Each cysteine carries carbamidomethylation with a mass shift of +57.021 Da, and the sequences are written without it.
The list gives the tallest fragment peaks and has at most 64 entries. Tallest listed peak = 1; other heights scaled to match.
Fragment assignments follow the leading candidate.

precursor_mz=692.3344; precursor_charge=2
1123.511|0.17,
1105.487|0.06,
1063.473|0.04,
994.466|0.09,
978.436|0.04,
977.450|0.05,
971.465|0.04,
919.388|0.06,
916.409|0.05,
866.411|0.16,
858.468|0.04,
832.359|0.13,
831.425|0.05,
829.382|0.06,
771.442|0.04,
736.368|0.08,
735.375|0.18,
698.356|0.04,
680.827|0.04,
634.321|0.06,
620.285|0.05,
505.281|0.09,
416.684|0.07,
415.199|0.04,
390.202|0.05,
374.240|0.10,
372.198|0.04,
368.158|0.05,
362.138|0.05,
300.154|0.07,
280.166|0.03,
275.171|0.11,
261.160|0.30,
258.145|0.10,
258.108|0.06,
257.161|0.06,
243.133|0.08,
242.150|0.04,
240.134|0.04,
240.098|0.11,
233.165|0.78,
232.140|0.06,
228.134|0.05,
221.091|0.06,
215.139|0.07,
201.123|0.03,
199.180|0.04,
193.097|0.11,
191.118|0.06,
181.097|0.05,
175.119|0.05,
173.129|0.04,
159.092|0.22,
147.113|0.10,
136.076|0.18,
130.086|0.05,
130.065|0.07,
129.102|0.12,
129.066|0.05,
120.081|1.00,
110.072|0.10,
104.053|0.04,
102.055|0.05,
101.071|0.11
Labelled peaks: 147.113 = y1, 275.171 = y2, 374.240 = y3, 505.281 = y4, 634.321 = y5, 735.375 = y6, 866.411 = y7, 994.466 = y8, 1123.511 = y9, 261.160 = b2, 390.202 = b3, 129.102 = y1-H2O, 130.086 = y1-NH3, 257.161 = y2-H2O, 258.145 = y2-NH3, 977.450 = y8-NH3, 233.165 = a2, 215.139 = int LE-CO, 228.134 = int VQ, 240.098 = int EQ-H2O, 243.133 = int LE, 258.108 = int EQ, 362.138 = int MTE, 101.071 = Q immonium, 102.055 = E immonium, 104.053 = M immonium, 120.081 = F immonium
Ranking:
#1 FLEQMTEMVQK - 0.99
Modifications: none; Monoisotopic mass: 1382.6574 Da; Error: -2.3 ppm; Explained intensity: 64%; Cleavages seen: 9 of 10; From protein: Pyridoxal-dependent decarboxylase domain-containing protein 1 (NEMVEDRAFT_v1g222446, A7T539); Species: Nematostella vectensis; Measured neutral mass: 1382.654 Da; Stretches of unproven order: F1-L2

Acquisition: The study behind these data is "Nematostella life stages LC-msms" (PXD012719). Organism: Nematostella vectensis. The protein sample was treated with trypsin for digestion. Mass spectrometer: Q Exactive. Fragmentation method: HCD.